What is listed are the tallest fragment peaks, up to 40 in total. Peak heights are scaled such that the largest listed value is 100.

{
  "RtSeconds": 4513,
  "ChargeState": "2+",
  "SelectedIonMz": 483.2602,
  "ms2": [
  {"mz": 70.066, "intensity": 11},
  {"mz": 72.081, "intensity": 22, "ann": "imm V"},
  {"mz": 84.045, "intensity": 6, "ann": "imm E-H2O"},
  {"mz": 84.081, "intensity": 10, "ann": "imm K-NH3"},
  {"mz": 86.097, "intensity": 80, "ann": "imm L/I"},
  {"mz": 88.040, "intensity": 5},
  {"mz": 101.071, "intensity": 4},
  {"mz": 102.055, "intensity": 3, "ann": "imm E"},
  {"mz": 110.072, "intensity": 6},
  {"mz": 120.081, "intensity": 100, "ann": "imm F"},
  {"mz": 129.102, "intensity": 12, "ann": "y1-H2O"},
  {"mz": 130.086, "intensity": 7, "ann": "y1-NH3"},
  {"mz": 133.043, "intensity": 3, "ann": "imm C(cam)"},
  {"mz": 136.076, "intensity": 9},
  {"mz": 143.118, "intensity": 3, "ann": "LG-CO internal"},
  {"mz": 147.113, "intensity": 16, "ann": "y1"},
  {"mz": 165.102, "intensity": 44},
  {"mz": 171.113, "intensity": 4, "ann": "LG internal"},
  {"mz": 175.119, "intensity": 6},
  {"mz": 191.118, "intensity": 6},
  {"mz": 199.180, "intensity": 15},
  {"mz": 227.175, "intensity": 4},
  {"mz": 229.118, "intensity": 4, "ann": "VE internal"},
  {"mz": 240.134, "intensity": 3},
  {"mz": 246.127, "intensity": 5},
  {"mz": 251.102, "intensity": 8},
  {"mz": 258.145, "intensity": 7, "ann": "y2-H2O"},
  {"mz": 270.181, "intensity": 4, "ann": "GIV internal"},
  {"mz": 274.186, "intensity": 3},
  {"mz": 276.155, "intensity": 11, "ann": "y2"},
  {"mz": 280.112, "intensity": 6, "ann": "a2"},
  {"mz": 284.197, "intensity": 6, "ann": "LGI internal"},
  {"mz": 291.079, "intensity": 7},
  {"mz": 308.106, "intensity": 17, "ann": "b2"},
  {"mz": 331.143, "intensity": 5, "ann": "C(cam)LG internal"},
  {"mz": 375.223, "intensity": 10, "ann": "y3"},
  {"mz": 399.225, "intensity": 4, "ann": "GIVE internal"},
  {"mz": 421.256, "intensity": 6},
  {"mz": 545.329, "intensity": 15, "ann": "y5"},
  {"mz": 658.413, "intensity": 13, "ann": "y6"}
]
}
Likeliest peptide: FC(cam)LGIVEK
Certainty: confident
Formula: C44H72N10O12S; Explained intensity: 72%; Bond coverage: 5 of 7; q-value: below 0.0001; Protein match: Phosphomannomutase (pmm2, A0A8P4K2Y2); Residues: 194-201; Taxon: Dicentrarchus labrax; Observed mass: 964.506 Da

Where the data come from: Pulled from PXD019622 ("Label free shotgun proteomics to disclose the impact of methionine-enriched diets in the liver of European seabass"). Organism: Dicentrarchus labrax. Conditions of this sample: material: liver; time: 85 days of feeding. The proteins were cleaved with trypsin. Spectra were acquired on Q Exactive.